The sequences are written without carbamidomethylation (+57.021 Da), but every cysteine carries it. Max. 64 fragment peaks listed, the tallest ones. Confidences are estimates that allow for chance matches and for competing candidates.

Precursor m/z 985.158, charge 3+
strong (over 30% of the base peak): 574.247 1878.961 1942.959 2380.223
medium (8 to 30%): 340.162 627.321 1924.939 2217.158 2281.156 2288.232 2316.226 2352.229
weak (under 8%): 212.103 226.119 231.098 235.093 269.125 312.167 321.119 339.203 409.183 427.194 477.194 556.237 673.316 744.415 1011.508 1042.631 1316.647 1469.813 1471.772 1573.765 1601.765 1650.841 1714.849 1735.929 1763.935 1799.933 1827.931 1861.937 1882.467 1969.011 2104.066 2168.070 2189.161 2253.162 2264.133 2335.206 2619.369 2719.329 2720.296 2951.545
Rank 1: RNLQDAM(+15.99)QVCRNVLLDPQLVPGGGASE
Chance of being right: 0.90
Molecular formula: C122H205N39O42S2
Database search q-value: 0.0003
Protein match: T-complex protein 1 subunit gamma (CCT3, P49368)
Location: 389-415
Species: Homo sapiens
Residues whose order the peaks leave open: R1-D5, A6-V13, P17-Q18, G22-A25, S26-E27
Assigned peaks:
mz,ion
212.103,internal PGG
226.119,internal PQ
235.093,y2
269.125,internal PGGG
339.203,internal PQL
340.162,internal PGGGA
427.194,internal PGGGAS
477.194,y6
556.237,y7-18
574.247,y7
627.321,b5
673.316,y8
1011.508,y11
1573.765,a13
1601.765,b13
1650.841,b14-64
1714.849,b14
1763.935,b15-64
1799.933,a15
1827.931,b15
1878.961,b16-64
1924.939,b16-18
1942.959,b16
2104.066,b18-64
2168.070,b18
2217.158,b19-64
2253.162,a19
2264.133,b19-17
2281.156,b19
2316.226,b20-64
2352.229,a20
2380.223,b20

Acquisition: organism=Homo sapiens. Recorded for this sample: strain: HEK 293T cells (expression host); material: purified recombinant Sgk3 protein; extract: GluC digest. The digestion used Glu-C. Spectra from Q Exactive. These are deconvoluted peaks, so an ion of higher charge, the precursor included, can appear at its 1+ m/z.